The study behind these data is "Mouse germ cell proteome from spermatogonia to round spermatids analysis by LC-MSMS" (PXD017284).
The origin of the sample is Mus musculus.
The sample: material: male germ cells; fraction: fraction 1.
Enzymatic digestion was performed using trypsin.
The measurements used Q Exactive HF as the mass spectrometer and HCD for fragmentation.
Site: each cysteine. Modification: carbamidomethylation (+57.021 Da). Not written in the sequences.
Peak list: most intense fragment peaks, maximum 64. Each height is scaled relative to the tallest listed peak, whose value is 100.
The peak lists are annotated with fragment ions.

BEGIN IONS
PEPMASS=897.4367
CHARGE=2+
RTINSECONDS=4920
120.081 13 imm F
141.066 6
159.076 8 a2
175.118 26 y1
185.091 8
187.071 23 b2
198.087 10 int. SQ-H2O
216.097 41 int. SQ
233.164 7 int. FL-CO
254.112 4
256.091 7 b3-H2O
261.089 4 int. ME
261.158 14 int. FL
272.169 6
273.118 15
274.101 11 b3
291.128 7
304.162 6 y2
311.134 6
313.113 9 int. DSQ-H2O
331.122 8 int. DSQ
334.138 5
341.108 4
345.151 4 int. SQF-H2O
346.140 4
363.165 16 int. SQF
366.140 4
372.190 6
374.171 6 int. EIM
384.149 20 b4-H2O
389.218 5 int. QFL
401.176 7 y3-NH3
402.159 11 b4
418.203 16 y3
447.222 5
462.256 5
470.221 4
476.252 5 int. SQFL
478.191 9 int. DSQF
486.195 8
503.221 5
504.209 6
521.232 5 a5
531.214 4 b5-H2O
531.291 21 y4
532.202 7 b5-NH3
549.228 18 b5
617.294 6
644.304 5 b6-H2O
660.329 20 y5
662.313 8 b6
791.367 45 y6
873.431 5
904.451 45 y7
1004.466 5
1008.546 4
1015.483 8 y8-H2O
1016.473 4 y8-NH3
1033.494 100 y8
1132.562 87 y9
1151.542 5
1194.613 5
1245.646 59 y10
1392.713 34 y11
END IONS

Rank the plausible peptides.
ADSQFLVEIMEINER
How sure: very strong

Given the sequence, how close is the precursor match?
m/z (calc) = 897.4406; error = -4.3 ppm.

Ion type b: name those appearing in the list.
b2, b3, b4, b5 and b6.

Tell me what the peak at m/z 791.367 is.
The ion observed at m/z 791.367 is y6. It represents the last 6 residues (MEINER), charge 1+.